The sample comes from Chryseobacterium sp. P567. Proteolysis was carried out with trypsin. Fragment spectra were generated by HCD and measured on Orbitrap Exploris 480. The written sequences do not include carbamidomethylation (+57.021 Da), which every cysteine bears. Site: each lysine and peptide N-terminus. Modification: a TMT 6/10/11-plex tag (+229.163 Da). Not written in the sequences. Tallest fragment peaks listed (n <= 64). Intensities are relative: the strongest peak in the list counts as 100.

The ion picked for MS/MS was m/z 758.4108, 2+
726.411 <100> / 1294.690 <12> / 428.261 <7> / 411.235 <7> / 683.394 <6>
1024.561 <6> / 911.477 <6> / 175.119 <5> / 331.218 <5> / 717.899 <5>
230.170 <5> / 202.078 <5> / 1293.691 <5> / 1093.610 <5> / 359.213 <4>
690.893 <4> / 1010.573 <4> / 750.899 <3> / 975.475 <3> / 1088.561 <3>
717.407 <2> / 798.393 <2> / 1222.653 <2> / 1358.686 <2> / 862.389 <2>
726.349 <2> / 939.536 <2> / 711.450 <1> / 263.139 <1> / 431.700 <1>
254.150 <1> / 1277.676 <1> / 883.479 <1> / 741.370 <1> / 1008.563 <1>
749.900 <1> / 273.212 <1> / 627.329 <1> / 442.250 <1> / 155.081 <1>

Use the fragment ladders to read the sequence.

For precursor m/z 758.4108 and charge 2+: neutral mass 1514.807 Da.

With water plus a proton (19.018) as the starting point, the y ladder from the C-terminus reads:
y1 175.119: +156.101 = R
y(n) 428.261: +253.142 = possibly P + R (order not shown)
y(n) 711.450: +283.189 = a gap that this step does not resolve
y(n) 939.536: +228.086 = possibly M + P, or N + N (order not shown)
y(n) 1010.573: +71.037 = A
Subtracting the last y ion from MH+: 505.24 = possibly E + M(+15.99), after taking off the terminal +229.16 (order not shown)

b series, reading in from the N-terminus, initial value a proton (1.007):
b1 359.213: +358.206 = E with the terminal +229.16
b(n) 862.389: +503.176 = a gap that this step does not resolve
b(n) 975.475: +113.086 = L/I
b(n) 1088.561: +113.086 = L/I

The complement of y 1010.573 lies 147.04 from b 359.213: M(+15.99)
The complement of y 711.450 lies 57.02 from b 862.389: G

Reading, N- to C-terminus: EM(ox)A(228.086 Da)GLL(253.142 Da)R (unresolved stretches are given as masses). Read L as L or I.

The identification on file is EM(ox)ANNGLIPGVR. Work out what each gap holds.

- NN: calculated 228.086, observed 228.086
- PGV: calculated 253.143, observed 253.142
Total: 1514.808 Da calculated, 1514.807 Da from the precursor.

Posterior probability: 0.99
Assigned peaks:
| m/z | ion |
|---|---|
| 175.119 | y1+ |
| 230.170 | whole tag |
| 331.218 | a1+ |
| 359.213 | b1+ |
| 411.235 | y4-NH3+ |
| 428.261 | y4+ |
| 442.250 | b2-CH4SO+ |
| 627.329 | b4-CH4SO+ |
| 711.450 | y7+ |
| 726.411 | p-CH4SO++ |
| 741.370 | b5-CH4SO+ |
| 749.900 | p-NH3++ |
| 798.393 | b6-CH4SO+ |
| 862.389 | b6+ |
| 911.477 | b7-CH4SO+ |
| 939.536 | y9+ |
| 975.475 | b7+ |
| 1010.573 | y10+ |
| 1024.561 | b8-CH4SO+ |
| 1088.561 | b8+ |
| 1093.610 | y11-CH4SO+ |